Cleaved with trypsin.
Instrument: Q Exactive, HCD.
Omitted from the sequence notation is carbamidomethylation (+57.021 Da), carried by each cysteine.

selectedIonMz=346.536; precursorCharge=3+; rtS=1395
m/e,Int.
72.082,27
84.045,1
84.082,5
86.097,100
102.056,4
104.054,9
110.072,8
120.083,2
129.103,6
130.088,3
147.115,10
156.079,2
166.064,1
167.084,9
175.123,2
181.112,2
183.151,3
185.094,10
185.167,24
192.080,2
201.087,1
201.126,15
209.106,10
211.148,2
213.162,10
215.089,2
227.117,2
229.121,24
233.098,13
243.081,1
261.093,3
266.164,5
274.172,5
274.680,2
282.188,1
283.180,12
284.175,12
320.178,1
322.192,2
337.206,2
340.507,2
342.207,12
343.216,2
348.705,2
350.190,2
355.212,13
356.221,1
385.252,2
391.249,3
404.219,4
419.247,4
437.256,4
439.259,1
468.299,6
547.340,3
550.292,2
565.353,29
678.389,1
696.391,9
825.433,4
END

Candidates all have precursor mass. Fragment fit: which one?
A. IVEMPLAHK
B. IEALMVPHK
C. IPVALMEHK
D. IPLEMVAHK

A

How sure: very high
Labelled peaks:
imm(L/I)	86.097
y5	565.353
imm(V)	72.082
internal-VE	229.121
a2	185.167
internal-VE-CO	201.126
y3	355.212
internal-EM-CO	233.098
y5++	283.180
b3	342.207
y2	284.175
b2	213.162
internal-AH	209.106
y1	147.115
imm(M)	104.054
y6	696.391
imm(H)	110.072
y4	468.299
y1-H2O	129.103
y2-H2O	266.164
imm(K-NH3)	84.082
internal-PLAH	419.247
y7-H2O++	404.219
y7	825.433
imm(E)	102.056
y1-NH3	130.088
internal-PL-CO	183.151
internal-EM	261.093
internal-AH-CO	181.112
internal-PL	211.148
internal-LAH	322.192
imm(E-H2O)	84.045
internal-EM-H2O	243.081